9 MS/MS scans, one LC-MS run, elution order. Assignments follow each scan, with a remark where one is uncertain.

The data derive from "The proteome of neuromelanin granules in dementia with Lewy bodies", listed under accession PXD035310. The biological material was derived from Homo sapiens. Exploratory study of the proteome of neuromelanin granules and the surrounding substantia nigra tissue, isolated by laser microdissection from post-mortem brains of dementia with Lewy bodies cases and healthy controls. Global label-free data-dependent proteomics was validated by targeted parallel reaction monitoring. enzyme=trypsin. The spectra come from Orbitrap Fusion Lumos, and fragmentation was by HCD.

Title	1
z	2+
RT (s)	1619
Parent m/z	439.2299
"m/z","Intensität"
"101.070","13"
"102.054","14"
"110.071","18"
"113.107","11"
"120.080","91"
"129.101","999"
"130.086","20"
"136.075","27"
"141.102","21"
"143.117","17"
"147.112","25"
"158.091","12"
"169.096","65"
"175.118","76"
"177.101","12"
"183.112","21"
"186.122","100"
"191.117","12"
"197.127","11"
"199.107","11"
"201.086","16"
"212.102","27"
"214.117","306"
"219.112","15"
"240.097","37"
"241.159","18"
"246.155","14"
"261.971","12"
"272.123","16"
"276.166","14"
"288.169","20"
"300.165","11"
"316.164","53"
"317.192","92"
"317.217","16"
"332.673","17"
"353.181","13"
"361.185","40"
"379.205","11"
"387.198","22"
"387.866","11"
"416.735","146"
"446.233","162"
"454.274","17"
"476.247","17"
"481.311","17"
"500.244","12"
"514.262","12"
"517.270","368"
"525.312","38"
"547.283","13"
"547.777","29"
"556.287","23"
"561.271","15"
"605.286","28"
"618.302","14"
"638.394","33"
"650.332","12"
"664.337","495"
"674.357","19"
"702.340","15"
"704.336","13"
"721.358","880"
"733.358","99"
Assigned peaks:
imm(E): 102.054
imm(F): 120.080
a1: 129.101
y1-NH3: 158.091
y1: 175.118
a2: 186.122
FA-CO internal: 191.117
AE internal: 201.086
b2: 214.117
FA internal: 219.112
y2: 246.155
AEA internal: 272.123
y3-NH3: 300.165
y3: 317.192
y6^2+: 332.673
b3: 361.185
y4: 446.233
y5-NH3: 500.244
y5: 517.270
y6: 664.337
y7-NH3: 704.336
y7: 721.358
Candidates, best first:
- [Carbamidomethyl]-VGFAEAAR 85%
- anything else 15%
Observed mass: 876.445 Da

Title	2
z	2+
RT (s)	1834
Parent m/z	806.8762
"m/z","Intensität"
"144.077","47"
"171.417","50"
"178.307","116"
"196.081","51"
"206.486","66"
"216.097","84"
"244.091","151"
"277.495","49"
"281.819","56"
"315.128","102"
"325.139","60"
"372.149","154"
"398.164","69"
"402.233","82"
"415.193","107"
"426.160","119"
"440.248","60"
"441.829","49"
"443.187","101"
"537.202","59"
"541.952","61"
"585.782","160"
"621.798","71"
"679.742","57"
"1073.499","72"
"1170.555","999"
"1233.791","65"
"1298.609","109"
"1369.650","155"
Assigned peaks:
a2: 216.097
b2: 244.091
b3: 315.128
b4: 372.149
y4: 402.233
a5: 415.193
b5: 443.187
y11^2+: 585.782
y10: 1073.499
y11: 1170.555
y13: 1298.609
y14: 1369.650
Candidates, best first:
- [Carbamidomethyl]-GEAGAPGEEDIQGPTK 30%
- GE[Carbamidomethyl]AGAPGEEDIQGPTK 5%
- anything else 65%
The site of the modification is ambiguous.
Observed mass: 1611.738 Da

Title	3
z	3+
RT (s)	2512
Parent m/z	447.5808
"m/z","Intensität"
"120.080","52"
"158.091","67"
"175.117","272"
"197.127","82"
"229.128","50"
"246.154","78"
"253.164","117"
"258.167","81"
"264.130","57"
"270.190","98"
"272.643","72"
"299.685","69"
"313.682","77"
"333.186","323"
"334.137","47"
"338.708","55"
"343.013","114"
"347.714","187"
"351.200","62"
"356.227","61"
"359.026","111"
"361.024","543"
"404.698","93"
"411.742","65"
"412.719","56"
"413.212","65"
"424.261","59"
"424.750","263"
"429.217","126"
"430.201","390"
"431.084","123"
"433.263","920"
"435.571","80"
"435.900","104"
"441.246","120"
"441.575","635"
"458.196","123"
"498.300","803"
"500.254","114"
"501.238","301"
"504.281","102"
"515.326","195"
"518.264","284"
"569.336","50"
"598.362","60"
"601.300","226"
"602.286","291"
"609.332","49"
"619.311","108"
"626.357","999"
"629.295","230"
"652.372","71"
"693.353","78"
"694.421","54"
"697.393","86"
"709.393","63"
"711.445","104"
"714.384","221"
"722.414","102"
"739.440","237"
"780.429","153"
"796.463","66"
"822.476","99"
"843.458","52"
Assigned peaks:
y1-NH3: 158.091
y1: 175.117
y2-NH3: 229.128
y2: 246.154
b2-NH3: 253.164
b2: 270.190
b5^2+: 313.682
y3: 333.186
b7-H2O^2+: 411.742
y8-H2O^2+: 413.212
y4: 430.201
prec-H2O^3+: 441.575
b4: 498.300
y5: 501.238
a5: 598.362
y6: 602.286
b5-NH3: 609.332
b5: 626.357
a6: 711.445
b6-NH3: 722.414
b6: 739.440
b7-H2O: 822.476
Candidates, best first:
- LRLDQLTAN[Ammonia-loss]SAR 70%
- anything else 30%
Observed mass: 1339.721 Da

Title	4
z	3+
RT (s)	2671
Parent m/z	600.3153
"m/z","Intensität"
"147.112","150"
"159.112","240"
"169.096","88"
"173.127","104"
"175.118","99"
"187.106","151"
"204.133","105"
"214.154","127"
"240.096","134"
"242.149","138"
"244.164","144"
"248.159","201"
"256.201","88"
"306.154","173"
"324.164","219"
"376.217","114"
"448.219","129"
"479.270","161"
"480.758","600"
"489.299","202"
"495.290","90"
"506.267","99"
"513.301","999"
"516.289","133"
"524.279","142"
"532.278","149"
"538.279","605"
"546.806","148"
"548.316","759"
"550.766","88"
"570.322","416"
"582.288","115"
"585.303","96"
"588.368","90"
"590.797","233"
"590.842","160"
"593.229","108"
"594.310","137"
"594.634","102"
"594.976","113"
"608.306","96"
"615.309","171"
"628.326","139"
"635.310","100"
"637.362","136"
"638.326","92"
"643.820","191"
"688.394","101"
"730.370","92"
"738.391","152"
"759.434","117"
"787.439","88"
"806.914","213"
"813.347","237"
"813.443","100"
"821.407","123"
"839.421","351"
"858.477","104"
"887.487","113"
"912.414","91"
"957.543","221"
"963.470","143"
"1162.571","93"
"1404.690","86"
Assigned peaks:
y1: 147.112
a2: 159.112
b2-H2O: 169.096
b2: 187.106
b3-H2O: 306.154
b3: 324.164
DFK[Carbamidomethyl] internal: 448.219
y8^2+: 480.758
y5-H2O: 495.290
b5-H2O: 506.267
y5: 513.301
b5: 524.279
y14^3+: 538.279
prec-H2O^3+: 594.310
prec-NH3^3+: 594.634
y6: 628.326
b11-NH3^2+: 635.310
b6: 637.362
y11^2+: 638.326
b11^2+: 643.820
y13^2+: 738.391
y14^2+: 806.914
y7: 813.443
b8-H2O: 821.407
b8: 839.421
y10: 1162.571
Candidates, best first:
- SVHSLISDFK[Carbamidomethyl]DPPTAK 75%
- anything else 25%
Observed mass: 1797.924 Da

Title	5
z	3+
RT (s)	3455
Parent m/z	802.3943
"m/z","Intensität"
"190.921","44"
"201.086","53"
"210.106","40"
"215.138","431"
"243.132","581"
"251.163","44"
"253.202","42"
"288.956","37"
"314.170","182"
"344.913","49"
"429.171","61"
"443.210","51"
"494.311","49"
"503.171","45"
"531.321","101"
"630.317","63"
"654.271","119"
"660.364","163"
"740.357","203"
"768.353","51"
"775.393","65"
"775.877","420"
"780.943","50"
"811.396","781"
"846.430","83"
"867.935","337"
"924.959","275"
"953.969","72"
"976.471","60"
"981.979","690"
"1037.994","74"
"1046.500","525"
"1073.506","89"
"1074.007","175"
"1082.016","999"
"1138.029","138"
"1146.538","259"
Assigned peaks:
EA internal: 201.086
a2: 215.138
b2: 243.132
b3: 314.170
AENN internal: 429.171
b4: 443.210
y5: 531.321
b6-NH3: 654.271
y6: 660.364
y12^2+: 740.357
y7: 775.393
y13^2+: 775.877
y14^2+: 811.396
y8: 846.430
y15^2+: 867.935
y16^2+: 924.959
y17^2+: 981.979
y18-NH3^2+: 1037.994
y18^2+: 1046.500
y19-NH3^2+: 1073.506
y19-NH3^2+ 13C: 1074.007
y19^2+: 1082.016
y20-NH3^2+: 1138.029
y20^2+: 1146.538
Candidates, best first:
- LEAENNLAAYRQE[Carbamidomethyl]ADEATLAR 70%
- anything else 30%
Observed mass: 2404.161 Da

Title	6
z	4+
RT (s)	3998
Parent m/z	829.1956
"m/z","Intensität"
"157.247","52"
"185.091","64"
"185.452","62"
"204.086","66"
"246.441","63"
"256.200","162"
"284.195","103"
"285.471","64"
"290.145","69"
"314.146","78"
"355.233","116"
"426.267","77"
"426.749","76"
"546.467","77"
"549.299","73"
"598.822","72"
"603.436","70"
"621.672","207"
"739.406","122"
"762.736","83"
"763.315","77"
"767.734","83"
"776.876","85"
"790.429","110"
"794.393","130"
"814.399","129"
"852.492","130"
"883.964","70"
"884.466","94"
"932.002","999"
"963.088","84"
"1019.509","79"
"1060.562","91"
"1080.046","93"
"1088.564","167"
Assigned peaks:
PS internal: 185.091
a2: 256.200
b2: 284.195
QGQ internal: 314.146
b3: 355.233
b4: 426.267
y18^3+: 621.672
b7: 739.406
y7: 790.429
b8: 852.492
y18^2+: 932.002
y22-NH3^2+: 1080.046
y22^2+: 1088.564
Candidates, best first:
- [Carbamidomethyl]-ILAAQGQLSAQGGAQPSVEAPAAPRPTATQLTR 40%
- anything else 60%
Observed mass: 3312.753 Da

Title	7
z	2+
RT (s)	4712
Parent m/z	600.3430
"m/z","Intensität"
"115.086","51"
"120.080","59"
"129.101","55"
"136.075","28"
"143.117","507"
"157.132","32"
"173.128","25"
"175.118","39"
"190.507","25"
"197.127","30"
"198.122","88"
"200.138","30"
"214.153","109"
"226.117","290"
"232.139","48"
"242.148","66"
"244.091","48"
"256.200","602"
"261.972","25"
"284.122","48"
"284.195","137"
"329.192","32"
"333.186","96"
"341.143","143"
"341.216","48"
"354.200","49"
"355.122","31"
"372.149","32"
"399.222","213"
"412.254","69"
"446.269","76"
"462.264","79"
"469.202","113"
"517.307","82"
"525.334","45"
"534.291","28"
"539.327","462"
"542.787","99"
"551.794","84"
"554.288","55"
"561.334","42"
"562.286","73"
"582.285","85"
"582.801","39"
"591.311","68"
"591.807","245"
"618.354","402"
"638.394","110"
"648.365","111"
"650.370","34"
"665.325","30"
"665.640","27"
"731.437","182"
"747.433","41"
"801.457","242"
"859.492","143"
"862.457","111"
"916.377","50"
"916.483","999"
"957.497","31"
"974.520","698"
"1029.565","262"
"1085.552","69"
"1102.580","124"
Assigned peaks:
imm(Y): 136.075
a1: 143.117
y1: 175.118
VP internal: 197.127
a2: 256.200
b2: 284.195
y3: 329.192
b3: 399.222
a4: 534.291
y5: 539.327
b4: 562.286
y6: 638.394
y7: 801.457
y8: 916.483
y9: 1029.565
Candidates, best first:
- [Carbamidomethyl]-LLDYVPIGPR 85%
- anything else 15%
Observed mass: 1198.671 Da

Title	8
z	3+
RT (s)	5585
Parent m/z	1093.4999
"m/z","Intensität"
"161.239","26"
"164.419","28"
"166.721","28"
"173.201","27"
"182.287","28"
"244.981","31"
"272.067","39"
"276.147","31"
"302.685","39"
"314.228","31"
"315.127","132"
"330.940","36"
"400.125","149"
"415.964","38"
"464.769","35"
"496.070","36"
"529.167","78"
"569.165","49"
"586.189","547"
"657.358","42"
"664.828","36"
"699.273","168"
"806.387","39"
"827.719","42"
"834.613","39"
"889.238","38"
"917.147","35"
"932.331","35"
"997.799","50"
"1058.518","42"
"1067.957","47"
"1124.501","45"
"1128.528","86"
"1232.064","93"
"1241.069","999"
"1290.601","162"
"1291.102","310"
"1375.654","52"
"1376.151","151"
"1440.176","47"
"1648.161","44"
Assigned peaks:
b2: 272.067
QEG internal: 315.127
b3: 400.125
b4: 529.167
b5-NH3: 569.165
b5: 586.189
y5: 657.358
b6: 699.273
y20-H2O^2+: 1232.064
y20^2+: 1241.069
y21^2+: 1290.601
y21^2+ 13C: 1291.102
y23^2+: 1375.654
y23^2+ 13C: 1376.151
y24^2+: 1440.176
Candidates, best first:
- C[Carbamidomethyl]Q[Ammonia-loss]QEGLVPEGGVEEERDHWQQFYFLSK 30%
- C[Carbamidomethyl]QQ[Ammonia-loss]EGLVPEGGVEEERDHWQQFYFLSK 10%
- anything else 60%
The site of the modification is ambiguous.
Observed mass: 3277.478 Da

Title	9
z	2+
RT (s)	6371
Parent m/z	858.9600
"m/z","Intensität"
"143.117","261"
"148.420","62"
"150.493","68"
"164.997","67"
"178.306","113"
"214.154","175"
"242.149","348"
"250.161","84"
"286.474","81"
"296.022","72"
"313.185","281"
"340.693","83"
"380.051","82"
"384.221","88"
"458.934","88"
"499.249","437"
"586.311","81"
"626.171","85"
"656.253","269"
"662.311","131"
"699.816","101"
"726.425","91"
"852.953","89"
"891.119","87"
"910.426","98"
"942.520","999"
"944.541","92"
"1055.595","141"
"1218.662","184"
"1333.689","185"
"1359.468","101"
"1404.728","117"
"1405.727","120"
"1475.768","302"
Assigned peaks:
a1: 143.117
a2: 214.154
b2: 242.149
b3: 313.185
b4: 384.221
b5: 499.249
b6: 662.311
y8: 942.520
y9: 1055.595
y10: 1218.662
y11: 1333.689
y12: 1404.728
y12 13C: 1405.727
y13: 1475.768
Candidates, best first:
- [Carbamidomethyl]-IAAADYIPTVEDILR 40%
- anything else 60%
Observed mass: 1715.905 Da